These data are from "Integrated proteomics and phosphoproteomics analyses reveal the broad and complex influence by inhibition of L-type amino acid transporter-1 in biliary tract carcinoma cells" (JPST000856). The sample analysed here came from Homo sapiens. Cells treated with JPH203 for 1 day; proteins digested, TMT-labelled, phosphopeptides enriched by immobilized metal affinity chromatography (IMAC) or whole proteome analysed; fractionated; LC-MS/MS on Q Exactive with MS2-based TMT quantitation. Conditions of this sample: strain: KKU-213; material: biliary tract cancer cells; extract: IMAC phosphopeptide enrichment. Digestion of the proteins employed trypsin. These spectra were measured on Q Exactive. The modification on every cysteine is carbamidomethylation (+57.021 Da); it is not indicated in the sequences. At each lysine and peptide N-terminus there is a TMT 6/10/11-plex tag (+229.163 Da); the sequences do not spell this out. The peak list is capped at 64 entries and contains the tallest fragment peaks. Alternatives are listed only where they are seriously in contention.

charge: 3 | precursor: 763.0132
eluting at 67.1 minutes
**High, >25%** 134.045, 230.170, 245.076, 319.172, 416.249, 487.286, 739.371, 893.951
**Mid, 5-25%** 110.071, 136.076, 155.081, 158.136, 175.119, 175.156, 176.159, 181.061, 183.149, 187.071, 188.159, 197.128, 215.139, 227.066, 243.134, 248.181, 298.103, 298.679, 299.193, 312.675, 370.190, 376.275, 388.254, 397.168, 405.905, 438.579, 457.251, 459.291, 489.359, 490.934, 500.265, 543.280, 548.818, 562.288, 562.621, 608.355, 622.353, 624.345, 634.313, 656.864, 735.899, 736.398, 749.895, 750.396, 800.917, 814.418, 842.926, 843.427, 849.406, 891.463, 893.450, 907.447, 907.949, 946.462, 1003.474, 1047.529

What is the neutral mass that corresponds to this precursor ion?
2286.018 Da, the result of (m/z minus 1.00728) times 3.

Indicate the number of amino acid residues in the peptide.
15 amino acid residues.

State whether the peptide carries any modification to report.
Yes, the peptide is modified: phosphorylation on S7.

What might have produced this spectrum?
WAHDKFS(+79.97)GEEGEIED
Confidence in the match: very high, 99%

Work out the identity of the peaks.
Imm-H: 110.071
y1: 134.045
tag ion: 230.170
y2-H2O: 245.076
b3++: 312.675
b4++: 370.190
a1: 388.254
b1: 416.249
a2: 459.291
b2: 487.286
b5++: 548.818
b6++: 622.353
b3: 624.345
b7-H3PO4++: 656.864
b4: 739.371
b9-H3PO4++: 749.895
b9-H3PO4++ iso1: 750.396
b10-H3PO4++: 814.418
b11-H3PO4++: 842.926
b11-H3PO4++ iso1: 843.427
b12-H3PO4++: 907.447
b12-H3PO4++ iso1: 907.949

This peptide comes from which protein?
Thyroid hormone receptor-associated protein 3 (THRAP3, Q9Y2W1), residues 922 to 936.

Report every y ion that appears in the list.
y1.

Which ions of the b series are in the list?
b1, b2, b3, b4, b5 and b6.